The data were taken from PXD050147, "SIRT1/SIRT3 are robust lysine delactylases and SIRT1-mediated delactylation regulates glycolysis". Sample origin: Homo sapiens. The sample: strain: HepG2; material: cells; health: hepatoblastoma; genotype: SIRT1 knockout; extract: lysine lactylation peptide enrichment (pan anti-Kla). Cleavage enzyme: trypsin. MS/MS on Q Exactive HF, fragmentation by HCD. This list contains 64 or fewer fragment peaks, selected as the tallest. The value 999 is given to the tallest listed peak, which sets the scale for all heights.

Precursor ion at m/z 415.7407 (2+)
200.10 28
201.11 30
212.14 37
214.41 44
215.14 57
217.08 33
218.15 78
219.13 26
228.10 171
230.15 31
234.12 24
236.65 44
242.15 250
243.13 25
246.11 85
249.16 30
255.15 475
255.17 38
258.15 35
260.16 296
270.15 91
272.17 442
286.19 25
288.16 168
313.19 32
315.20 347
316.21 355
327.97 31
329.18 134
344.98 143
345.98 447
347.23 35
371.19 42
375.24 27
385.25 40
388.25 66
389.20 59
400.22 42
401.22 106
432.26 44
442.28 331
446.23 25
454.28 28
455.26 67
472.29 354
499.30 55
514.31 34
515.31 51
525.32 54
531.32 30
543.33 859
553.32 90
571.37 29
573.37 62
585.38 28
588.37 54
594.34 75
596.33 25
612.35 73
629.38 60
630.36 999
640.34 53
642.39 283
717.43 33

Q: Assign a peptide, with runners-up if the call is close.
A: K(lac)STGIPR (90%)

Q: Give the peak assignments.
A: 272.17 (y2+); 385.25 (y3+); 442.28 (y4+); 543.33 (y5+); 630.36 (y6+); 288.16 (b2+); 389.20 (b3+); 446.23 (b4+); 255.15 (y2-NH3+); 525.32 (y5-H2O+); 612.35 (y6-H2O+); 270.15 (b2-H2O+); 371.19 (b3-H2O+); 260.16 (a2+); 228.10 (int. STG-H2O); 246.11 (int. STG)

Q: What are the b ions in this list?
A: b2, b3 and b4.

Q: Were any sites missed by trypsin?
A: Count: 0.

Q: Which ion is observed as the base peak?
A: You are looking at y6+ at m/z 630.36, which corresponds to the last 6 residues (STGIPR), charge 1+.

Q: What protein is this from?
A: E3 ubiquitin-protein ligase RBBP6 (RBBP6, Q7Z6E9), residues 190 to 196.